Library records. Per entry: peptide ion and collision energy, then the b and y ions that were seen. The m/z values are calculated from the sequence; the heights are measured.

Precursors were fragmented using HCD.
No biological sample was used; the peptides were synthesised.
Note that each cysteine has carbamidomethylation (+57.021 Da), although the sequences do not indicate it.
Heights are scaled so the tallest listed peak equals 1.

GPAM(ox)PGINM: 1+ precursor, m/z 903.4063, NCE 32
- 155.081,0.160 [b2]
- 226.119,0.160 [b3]
- 264.101,0.100 [y2]
- 373.154,0.240 [b4]
- 377.185,0.030 [y3]
- 434.207,0.010 [y4]
- 527.228,0.040 [b6]
- 531.260,1.000 [y5]
- 640.312,0.100 [b7]
- 678.295,0.040 [y6]
- 754.355,0.020 [b8]

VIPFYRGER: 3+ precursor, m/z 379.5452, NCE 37
- 175.119,0.990 [y1]
- 213.160,0.070 [b2]
- 259.146,0.040 [y4 2+]
- 340.677,0.190 [y5 2+]
- 361.183,0.190 [y3]
- 414.212,0.600 [y6 2+]
- 462.738,1.000 [y7 2+]
- 680.347,0.040 [y5]

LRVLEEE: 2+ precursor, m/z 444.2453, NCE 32
- 148.060,0.700 [y1]
- 270.192,0.200 [b2]
- 277.103,0.030 [y2]
- 306.197,0.020 [b5 2+]
- 369.261,0.180 [b3]
- 482.345,0.510 [b4]
- 611.388,1.000 [b5]
- 740.430,0.470 [b6]
- 774.399,0.020 [y6]

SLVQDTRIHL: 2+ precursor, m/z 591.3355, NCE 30
- 201.123,0.960 [b2]
- 269.161,0.290 [y2]
- 300.192,0.240 [b3]
- 382.245,0.040 [y3]
- 400.717,0.040 [b7 2+]
- 441.743,0.290 [y7 2+]
- 491.277,1.000 [y8 2+]
- 525.788,0.310 [b9 2+]
- 538.346,0.070 [y4]
- 547.819,0.140 [y9 2+]
- 639.394,0.400 [y5]
- 754.421,0.570 [y6]
- 800.426,0.120 [b7]
- 882.479,0.970 [y7]
- 913.510,0.360 [b8]
- 981.548,0.570 [y8]

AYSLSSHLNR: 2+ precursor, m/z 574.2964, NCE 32
- 175.119,0.080 [y1]
- 235.108,0.360 [b2]
- 289.162,0.100 [y2]
- 313.672,0.040 [y5 2+]
- 322.140,0.290 [b3]
- 357.188,0.210 [y6 2+]
- 402.246,0.110 [y3]
- 413.730,0.170 [y7 2+]
- 457.246,0.430 [y8 2+]
- 538.778,0.110 [y9 2+]
- 539.305,0.190 [y4]
- 626.337,0.320 [y5]
- 713.369,0.940 [y6]
- 826.453,0.260 [y7]
- 913.485,1.000 [y8]

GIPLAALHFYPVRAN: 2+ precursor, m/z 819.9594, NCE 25
- 268.166,0.030 [b3]
- 360.199,0.020 [y3]
- 381.250,0.010 [b4]
- 452.287,0.040 [b5]
- 502.259,0.020 [y8 2+]
- 523.324,0.090 [b6]
- 556.320,0.140 [y5]
- 558.801,0.010 [y9 2+]
- 594.320,0.030 [y10 2+]
- 629.838,0.050 [y11 2+]
- 636.408,0.070 [b7]
- 718.414,0.050 [b13 2+]
- 719.383,0.120 [y6]
- 734.907,1.000 [y13 2+]
- 753.933,0.070 [b14 2+]
- 773.467,0.080 [b8]
- 791.449,0.020 [y14 2+]
- 866.452,0.130 [y7]
- 920.535,0.070 [b9]
- 1003.511,0.200 [y8]
- 1083.599,0.080 [b10]
- 1116.595,0.070 [y9]
- 1187.632,0.060 [y10]
- 1258.669,0.030 [y11]
- 1468.806,0.020 [y13]

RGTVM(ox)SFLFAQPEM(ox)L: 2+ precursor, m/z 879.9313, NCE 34
- 132.102,0.010 [y1]
- 279.137,0.740 [y2]
- 315.178,0.010 [b3]
- 398.195,0.040 [b7 2+]
- 408.180,0.100 [y3]
- 414.246,0.020 [b4]
- 454.737,0.060 [b8 2+]
- 505.233,1.000 [y4]
- 528.271,0.040 [b9 2+]
- 561.281,0.030 [b5]
- 563.789,0.030 [b10 2+]
- 633.291,0.020 [y5]
- 648.313,0.030 [b6]
- 795.382,0.110 [b7]
- 908.466,0.230 [b8]
- 1055.534,0.170 [b9]
- 1126.571,0.190 [b10]
- 1254.630,0.570 [b11]
- 1480.725,0.040 [b13]

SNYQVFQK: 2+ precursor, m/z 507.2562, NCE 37
- 147.113,0.350 [y1]
- 202.082,1.000 [b2]
- 275.171,0.370 [y2]
- 365.146,0.370 [b3]
- 422.240,0.760 [y3]
- 521.308,0.500 [y4]
- 592.273,0.010 [b5]
- 649.367,0.160 [y5]
- 812.430,0.180 [y6]

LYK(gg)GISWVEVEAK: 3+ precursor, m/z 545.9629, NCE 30
- 147.113,0.100 [y1]
- 218.150,0.290 [y2]
- 277.155,0.070 [b2]
- 337.690,0.090 [y6 2+]
- 347.193,0.140 [y3]
- 388.719,0.010 [b6 2+]
- 430.729,0.040 [y7 2+]
- 446.261,0.300 [y4]
- 481.758,0.020 [b7 2+]
- 519.293,0.100 [b3]
- 575.304,1.000 [y5]
- 576.314,0.350 [b4]
- 645.348,0.020 [b10 2+]
- 674.372,0.840 [y6]
- 680.367,0.090 [y11 2+]
- 689.398,0.140 [b5]
- 761.899,0.050 [y12 2+]
- 776.430,0.180 [b6]
- 860.451,0.170 [y7]
- 947.483,0.130 [y8]
- 962.509,0.170 [b7]
- 1061.578,0.020 [b8]
- 1117.589,0.040 [y10]

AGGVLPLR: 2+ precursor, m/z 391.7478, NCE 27
- 129.066,0.190 [b2]
- 175.119,0.130 [y1]
- 186.087,0.220 [b3]
- 249.674,0.100 [y4 2+]
- 285.156,0.190 [b4]
- 288.203,0.020 [y2]
- 299.208,0.030 [y5 2+]
- 385.256,1.000 [y3]
- 398.240,0.020 [b5]
- 498.340,0.970 [y4]
- 597.408,0.090 [y5]
- 654.430,0.270 [y6]
- 711.451,0.270 [y7]

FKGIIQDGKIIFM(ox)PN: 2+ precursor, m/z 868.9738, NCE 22
- 133.061,0.040 [y1]
- 230.114,0.530 [y2]
- 276.171,0.140 [b2]
- 333.192,0.040 [b3]
- 377.149,0.190 [y3]
- 446.276,0.080 [b4]
- 524.217,0.160 [y4]
- 559.360,0.230 [b5]
- 637.301,0.050 [y5]
- 687.419,0.070 [b6]
- 750.385,0.070 [y6]
- 754.421,1.000 [b13 2+]
- 802.446,0.220 [b7]
- 802.947,0.050 [b14 2+]
- 859.467,0.090 [b8]
- 935.502,0.110 [y8]
- 1050.529,0.090 [y9]
- 1100.646,0.120 [b10]
- 1178.587,0.200 [y10]
- 1213.730,0.210 [b11]
- 1291.672,0.150 [y11]
- 1360.799,0.140 [b12]
- 1461.777,0.110 [y13]
- 1507.834,0.180 [b13]

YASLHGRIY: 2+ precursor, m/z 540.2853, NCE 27
- 182.081,0.060 [y1]
- 235.108,0.330 [b2]
- 295.165,0.030 [y2]
- 322.140,0.340 [b3]
- 323.177,0.340 [y5 2+]
- 379.719,0.160 [y6 2+]
- 393.206,0.190 [b7 2+]
- 423.235,0.940 [y7 2+]
- 435.224,0.030 [b4]
- 449.748,0.300 [b8 2+]
- 451.266,0.040 [y3]
- 458.754,0.600 [y8 2+]
- 508.288,0.670 [y4]
- 572.283,0.190 [b5]
- 629.304,0.020 [b6]
- 645.347,1.000 [y5]
- 758.431,0.190 [y6]
- 785.405,0.050 [b7]
- 845.463,0.570 [y7]
- 898.489,0.020 [b8]
- 916.500,0.110 [y8]